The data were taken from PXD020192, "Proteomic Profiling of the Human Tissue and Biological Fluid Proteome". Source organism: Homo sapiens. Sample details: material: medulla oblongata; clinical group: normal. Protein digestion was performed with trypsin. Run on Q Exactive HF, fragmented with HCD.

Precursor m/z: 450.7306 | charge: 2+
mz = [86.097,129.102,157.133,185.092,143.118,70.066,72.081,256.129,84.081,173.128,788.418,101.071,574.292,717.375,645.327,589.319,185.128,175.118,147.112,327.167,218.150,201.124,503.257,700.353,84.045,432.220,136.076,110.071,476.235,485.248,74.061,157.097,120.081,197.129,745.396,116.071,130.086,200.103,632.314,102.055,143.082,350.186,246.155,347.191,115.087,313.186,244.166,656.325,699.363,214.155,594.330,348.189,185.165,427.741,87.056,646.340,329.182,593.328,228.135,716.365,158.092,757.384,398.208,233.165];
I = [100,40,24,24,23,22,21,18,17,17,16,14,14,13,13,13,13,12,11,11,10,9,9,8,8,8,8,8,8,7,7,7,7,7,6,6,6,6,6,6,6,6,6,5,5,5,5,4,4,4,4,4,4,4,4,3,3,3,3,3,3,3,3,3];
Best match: [Acetyl]-AAAAAAGEAR
Probability: 99%
Alternatives: none
Chemical formula: C36H61N13O14; Monoisotopic mass: 899.4461 Da; Intensity explained: 23%; Backbone bonds with an ion: 7 of 9; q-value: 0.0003; Protein match: Dihydropteridine reductase (QDPR, P09417); Protein positions: 2-11; Organism: Homo sapiens; Precursor neutral mass: 899.447 Da; Stretches of unproven order: A1-A2, G7-E8
Ions assigned:
175.118  y1+
246.155  y2+
432.220  y4+
503.257  y5+
574.292  y6+
645.327  y7+
716.365  y8+
185.092  b2+
256.129  b3+
327.167  b4+
158.092  y1-NH3+
485.248  y5-H2O+
157.097  a2+
228.135  a3+
200.103  int. AAG
84.045  immonium E-H2O
102.055  immonium E